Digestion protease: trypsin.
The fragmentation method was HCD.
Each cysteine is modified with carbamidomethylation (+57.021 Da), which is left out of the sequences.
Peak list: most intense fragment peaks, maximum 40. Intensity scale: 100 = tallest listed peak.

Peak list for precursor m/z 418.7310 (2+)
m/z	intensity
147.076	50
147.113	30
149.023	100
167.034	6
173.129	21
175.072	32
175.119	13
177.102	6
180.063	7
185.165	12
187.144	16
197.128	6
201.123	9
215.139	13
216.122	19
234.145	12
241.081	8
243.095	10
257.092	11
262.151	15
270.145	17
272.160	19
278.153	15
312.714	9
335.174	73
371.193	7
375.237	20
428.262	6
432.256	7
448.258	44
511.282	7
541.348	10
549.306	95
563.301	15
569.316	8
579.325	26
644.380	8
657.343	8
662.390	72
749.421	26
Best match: SSLTIGMK
Posterior probability: 0.99
Chemical formula: C35H65N9O12S; Theoretical neutral mass: 835.4473 Da; Cleavages seen: 7 of 7; Protein match: Large ribosomal subunit protein uL6 (rplF, Q6MJ27); Taxon: Bdellovibrio bacteriovorus; Observed mass: 835.447 Da; Order taken from the database: none
Marked peaks: {"549.31": "y5", "335.17": "y3", "662.39": "y6", "147.08": "a2", "448.26": "y4", "175.07": "b2", "147.11": "y1", "749.42": "y7", "173.13": "int SL-CO", "272.16": "int TIG", "216.12": "y4-NH3(2+)", "270.15": "b3-H2O", "187.14": "int LT-CO", "278.15": "y2", "215.14": "int LT", "201.12": "int SL", "644.38": "y6-H2O", "371.19": "b4-H2O", "197.13": "int LT-H2O"}